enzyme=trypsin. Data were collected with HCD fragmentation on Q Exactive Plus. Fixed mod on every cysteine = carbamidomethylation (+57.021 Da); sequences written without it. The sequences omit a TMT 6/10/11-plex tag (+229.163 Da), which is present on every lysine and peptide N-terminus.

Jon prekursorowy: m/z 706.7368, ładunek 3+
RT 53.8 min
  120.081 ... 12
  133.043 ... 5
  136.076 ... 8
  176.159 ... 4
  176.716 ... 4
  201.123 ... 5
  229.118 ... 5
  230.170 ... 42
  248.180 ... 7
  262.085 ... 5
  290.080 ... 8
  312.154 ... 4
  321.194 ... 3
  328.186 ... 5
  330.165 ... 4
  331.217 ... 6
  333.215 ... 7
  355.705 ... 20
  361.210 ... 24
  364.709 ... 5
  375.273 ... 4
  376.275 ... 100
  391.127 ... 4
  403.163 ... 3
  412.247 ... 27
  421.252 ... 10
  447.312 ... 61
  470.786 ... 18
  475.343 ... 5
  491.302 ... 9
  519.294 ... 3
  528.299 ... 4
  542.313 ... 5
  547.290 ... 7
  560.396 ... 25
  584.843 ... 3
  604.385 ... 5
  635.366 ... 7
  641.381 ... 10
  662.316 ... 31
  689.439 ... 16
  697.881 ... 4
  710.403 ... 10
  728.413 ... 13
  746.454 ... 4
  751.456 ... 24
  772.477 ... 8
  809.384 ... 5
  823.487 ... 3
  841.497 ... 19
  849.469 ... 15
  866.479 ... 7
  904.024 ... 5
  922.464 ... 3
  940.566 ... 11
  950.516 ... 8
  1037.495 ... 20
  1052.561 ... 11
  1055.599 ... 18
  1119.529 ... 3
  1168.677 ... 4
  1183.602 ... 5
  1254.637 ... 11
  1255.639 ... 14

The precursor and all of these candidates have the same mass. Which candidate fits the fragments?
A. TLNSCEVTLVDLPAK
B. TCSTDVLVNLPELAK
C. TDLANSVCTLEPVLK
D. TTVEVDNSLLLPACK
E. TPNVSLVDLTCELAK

It's E: TPNVSLVDLTCELAK. b and y ions matched to peaks: 4 for A, 5 for B, 2 for C, 2 for D and 14 for E.

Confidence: almost certain
Peak annotations: immonium C(cam) (133.043); internal-SL (201.123); internal-DL (229.118); tag ion (230.170); internal-TC (262.085); internal-CE (290.080); internal-DLT-H2O (312.154); internal-LVD (328.186); internal-DLT (330.165); b1 (331.217); y1 (376.275); internal-TCE (391.127); internal-CEL (403.163); y2 (447.312); b3 (542.313); y3 (560.396); b4 (641.381); y4 (689.439); b5-H2O (710.403); b5 (728.413); b6-H2O (823.487); b6 (841.497); y5 (849.469); b7 (940.566); y6 (950.516); b8 (1055.599); b9 (1168.677)